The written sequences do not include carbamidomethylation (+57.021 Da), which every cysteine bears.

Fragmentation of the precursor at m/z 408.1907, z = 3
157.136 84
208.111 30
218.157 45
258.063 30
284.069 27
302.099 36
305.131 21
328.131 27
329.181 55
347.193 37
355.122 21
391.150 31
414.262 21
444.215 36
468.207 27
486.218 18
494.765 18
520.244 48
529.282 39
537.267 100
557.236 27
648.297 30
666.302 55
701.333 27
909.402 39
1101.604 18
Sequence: ALEGDAEW(+3.99)EAK
ID confidence: 90%
Mods: oxidation to kynurenine on W8 | Elemental formula: C52H79N13O21 | Monoisotopic mass: 1221.5513 Da | Explained intensity: 56% | Neutral mass: 1221.550 Da | Residues the ladder does not order: A1-E3, G4-D5, E9-K11
Assignments:
157.136  a2
302.099  internal-EGD
329.181  y3-H2O
347.193  y3
468.207  b5-H2O
486.218  b5
520.244  y4-NH3
537.267  y4
648.297  y5-H2O
666.302  y5
909.402  y8

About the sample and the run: The sample under study is from Escherichia coli. Conditions of this sample: extract: phosphopeptide enrichment. Proteins were subjected to digestion with trypsin. Spectrometer: TripleTOF 5600.